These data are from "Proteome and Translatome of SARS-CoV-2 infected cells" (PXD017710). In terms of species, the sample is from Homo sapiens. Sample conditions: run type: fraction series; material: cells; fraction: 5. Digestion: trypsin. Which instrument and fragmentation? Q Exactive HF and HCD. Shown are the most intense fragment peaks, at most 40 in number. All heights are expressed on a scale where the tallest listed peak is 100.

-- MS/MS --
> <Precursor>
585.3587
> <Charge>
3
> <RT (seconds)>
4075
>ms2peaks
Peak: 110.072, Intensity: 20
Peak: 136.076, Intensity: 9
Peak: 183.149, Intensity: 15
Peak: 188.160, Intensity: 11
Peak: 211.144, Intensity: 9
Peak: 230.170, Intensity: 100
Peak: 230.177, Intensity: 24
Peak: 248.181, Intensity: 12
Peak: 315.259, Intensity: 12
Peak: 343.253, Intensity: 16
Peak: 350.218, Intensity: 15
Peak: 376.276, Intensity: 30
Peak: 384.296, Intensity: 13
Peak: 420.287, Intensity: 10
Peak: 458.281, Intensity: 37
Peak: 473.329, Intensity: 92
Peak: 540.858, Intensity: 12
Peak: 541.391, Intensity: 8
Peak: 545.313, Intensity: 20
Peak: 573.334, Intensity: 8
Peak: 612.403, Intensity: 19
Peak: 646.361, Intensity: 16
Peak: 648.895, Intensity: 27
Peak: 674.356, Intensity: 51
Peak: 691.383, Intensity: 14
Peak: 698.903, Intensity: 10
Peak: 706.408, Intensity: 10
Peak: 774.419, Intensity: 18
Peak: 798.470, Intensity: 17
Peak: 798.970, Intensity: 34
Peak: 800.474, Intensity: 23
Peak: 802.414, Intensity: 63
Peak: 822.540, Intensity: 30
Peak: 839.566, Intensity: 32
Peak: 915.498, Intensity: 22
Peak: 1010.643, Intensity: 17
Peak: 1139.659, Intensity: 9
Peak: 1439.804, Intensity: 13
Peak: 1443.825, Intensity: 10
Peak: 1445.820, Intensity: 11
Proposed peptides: {"[TMT6plex]-LDSEQLPLRPK[TMT6plex]": 0.99}
Elemental formula: C73[13C]8H138N18[15N]2O22
Calculated mass: 1753.0504 Da
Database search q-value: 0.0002
Protein match: CD2-associated protein (CD2AP, Q9Y5K6)
Position in protein: 447-457
Peaks accounted for:
* 376.276 = y1
* 473.329 = y2
* 839.566 = y5
* 420.287 = y5++
* 540.858 = y7++
* 648.895 = y9++
* 706.408 = y10++
* 343.253 = b1
* 458.281 = b2
* 545.313 = b3
* 674.356 = b4
* 802.414 = b5
* 915.498 = b6
* 612.403 = y3-NH3
* 822.540 = y5-NH3
* 315.259 = a1
* 646.361 = a4
* 774.419 = a5
* 183.149 = int LP-CO
* 211.144 = int LP
* 230.170 = tag ion